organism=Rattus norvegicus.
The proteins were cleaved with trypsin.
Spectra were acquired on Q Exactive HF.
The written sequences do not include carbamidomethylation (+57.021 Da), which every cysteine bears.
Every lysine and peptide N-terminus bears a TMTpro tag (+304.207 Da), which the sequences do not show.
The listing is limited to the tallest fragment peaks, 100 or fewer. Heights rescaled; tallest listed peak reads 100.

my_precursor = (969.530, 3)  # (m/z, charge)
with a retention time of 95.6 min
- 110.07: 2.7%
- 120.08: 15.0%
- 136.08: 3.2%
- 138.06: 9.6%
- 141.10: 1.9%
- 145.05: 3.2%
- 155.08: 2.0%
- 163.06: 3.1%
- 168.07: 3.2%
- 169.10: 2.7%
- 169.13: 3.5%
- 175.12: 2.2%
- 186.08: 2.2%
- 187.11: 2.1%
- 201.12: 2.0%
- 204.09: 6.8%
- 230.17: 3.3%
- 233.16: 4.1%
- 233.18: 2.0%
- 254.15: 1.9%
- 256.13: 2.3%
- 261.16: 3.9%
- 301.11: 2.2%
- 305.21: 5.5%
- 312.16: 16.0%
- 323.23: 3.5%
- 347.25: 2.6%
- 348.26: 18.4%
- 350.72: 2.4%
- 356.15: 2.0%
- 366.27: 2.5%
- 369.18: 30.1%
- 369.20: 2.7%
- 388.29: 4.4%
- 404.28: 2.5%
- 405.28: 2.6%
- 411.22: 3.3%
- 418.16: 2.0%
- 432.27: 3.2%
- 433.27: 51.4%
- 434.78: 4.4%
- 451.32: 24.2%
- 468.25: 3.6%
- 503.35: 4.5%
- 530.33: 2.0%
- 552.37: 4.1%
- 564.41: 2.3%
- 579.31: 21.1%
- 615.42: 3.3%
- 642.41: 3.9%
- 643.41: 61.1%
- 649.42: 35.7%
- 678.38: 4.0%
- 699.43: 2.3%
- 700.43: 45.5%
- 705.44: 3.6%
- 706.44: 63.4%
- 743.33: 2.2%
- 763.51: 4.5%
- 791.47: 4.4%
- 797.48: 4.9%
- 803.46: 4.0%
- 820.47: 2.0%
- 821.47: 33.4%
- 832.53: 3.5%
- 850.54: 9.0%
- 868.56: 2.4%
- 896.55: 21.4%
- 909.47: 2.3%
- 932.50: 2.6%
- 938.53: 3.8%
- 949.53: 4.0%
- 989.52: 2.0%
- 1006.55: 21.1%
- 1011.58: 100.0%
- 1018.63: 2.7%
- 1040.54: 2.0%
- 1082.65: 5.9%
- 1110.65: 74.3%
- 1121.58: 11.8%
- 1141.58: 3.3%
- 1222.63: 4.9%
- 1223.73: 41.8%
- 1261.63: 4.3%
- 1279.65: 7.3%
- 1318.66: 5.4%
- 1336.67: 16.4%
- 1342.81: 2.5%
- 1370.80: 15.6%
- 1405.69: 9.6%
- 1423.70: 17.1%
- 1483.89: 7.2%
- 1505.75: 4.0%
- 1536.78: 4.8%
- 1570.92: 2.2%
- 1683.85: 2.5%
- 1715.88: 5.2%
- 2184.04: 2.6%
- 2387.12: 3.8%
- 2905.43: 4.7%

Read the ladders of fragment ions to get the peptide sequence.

Precursor m/z = 969.530, charge = 3+, neutral mass = 2905.568 Da.

The y ions, taken from the C-terminus, build up from water plus a proton (19.018):
y1 451.32: +432.30 = K(+304.21)
y2 552.37: +101.05 = T
y3 649.42: +97.05 = P
y4 706.44: +57.02 = G
y5 821.47: +115.03 = D
y6 949.53: +128.06 = Q
y7 1006.55: +57.02 = G
y8 1121.58: +115.03 = D
y9 1222.63: +101.05 = T
y10 1279.65: +57.02 = G
y11 1336.67: +57.02 = G
y12 1423.70: +87.03 = S
y13 1536.78: +113.08 = L/I
y14 1683.85: +147.07 = F
Gap between the last y ion and the whole peptide (MH+): 1222.73 = a stretch that the mass alone does not identify

b ions, from the N-terminus, starting at a proton (1.007):
b1 433.27: +432.26 = Q with the terminal +304.21
b2 530.33: +97.06 = P
b3 643.41: +113.08 = L/I
b4 700.43: +57.02 = G
b5 797.48: +97.05 = P
b6 896.55: +99.07 = V
b7 1011.58: +115.03 = D
b8 1110.65: +99.07 = V
b9 1223.73: +113.08 = L/I
b10 1370.80: +147.07 = F
b11 1483.89: +113.09 = L/I
b12 1570.92: +87.03 = S

Assigned peptide QPLGPVDVLFLSGGTDGQDGPTK, theoretical mass 2905.568 Da. Telling L from I takes more than these masses.

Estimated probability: 99%
Marked peaks:
451.32: y1
552.37: y2
649.42: y3
706.44: y4
821.47: y5
949.53: y6
1006.55: y7
1121.58: y8
1222.63: y9
1279.65: y10
1336.67: y11
1423.70: y12
1536.78: y13
1683.85: y14
433.27: b1
530.33: b2
643.41: b3
700.43: b4
797.48: b5
896.55: b6
1011.58: b7
1110.65: b8
1223.73: b9
1370.80: b10
1483.89: b11
1570.92: b12
803.46: y5-18
932.50: y6-17
989.52: y7-17
1261.63: y10-18
1318.66: y11-18
1405.69: y12-18
405.28: a1
615.42: a3
868.56: a6
1082.65: a8
1342.81: a10
155.08: int(GP)
201.12: int(LS)
233.16: int(LF-28)
254.15: int(GPV)
256.13: int(GPT)
261.16: int(LF)
301.11: int(DGQ)
312.16: int(PVD)
369.18: int(GPVD)
411.22: int(PVDV)
579.31: int(PLGPVD)
120.08: immonium F
305.21: cleaved tag